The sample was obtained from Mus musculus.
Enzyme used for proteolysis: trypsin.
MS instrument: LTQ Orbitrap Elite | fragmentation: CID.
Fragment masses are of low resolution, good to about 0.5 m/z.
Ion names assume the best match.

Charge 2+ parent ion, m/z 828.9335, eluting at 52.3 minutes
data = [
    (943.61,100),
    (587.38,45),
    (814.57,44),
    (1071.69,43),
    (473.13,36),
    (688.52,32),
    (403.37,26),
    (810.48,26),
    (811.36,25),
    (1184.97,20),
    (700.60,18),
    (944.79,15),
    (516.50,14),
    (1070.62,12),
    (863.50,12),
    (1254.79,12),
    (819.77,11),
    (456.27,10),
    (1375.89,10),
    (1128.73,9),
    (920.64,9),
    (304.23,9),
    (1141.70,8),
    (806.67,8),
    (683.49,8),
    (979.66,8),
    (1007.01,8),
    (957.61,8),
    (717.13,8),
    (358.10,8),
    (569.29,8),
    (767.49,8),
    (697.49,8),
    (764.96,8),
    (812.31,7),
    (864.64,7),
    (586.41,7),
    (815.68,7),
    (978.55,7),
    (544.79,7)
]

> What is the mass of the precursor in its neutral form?
1655.852 Da. Working: subtract the proton mass 1.00728 from the m/z, then multiply by 2.

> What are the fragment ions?
y2 +ER at 304.23; y3 +V at 403.37; y4 +I at 516.50; y5 +A at 587.38; y6 +I at 700.60; y7 +N at 814.57; y8 +E at 943.61; y9 +K at 1071.69; y10 +L at 1184.97; y13++ +NDD at 764.96; b3 +(cam)-AND at 358.10; b4 +D at 473.13; b5 +L at 586.41; b8 +KEN at 957.61; b9 +I at 1070.62; b10 +A at 1141.70; b11 +I at 1254.79; y6-NH3 at 683.49; b4-NH3 at 456.27; b5-NH3 at 569.29; b6-NH3 at 697.49; y7 M+1 at 815.68; y8 M+1 at 944.79

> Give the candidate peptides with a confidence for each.
  (cam)-ANDDLKENIAIVER (high, 90%)

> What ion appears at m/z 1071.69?
m/z 1071.69 is identified as y9, representing the last 9 residues (KENIAIVER), charge 1+.

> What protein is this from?
Myosin-6 (Myh6, Q02566), residues 1665 to 1678 (other genes whose proteins hold it: 2).

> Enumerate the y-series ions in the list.
y2, y3, y4, y5, y6, y7, y8, y9, y10 and y13.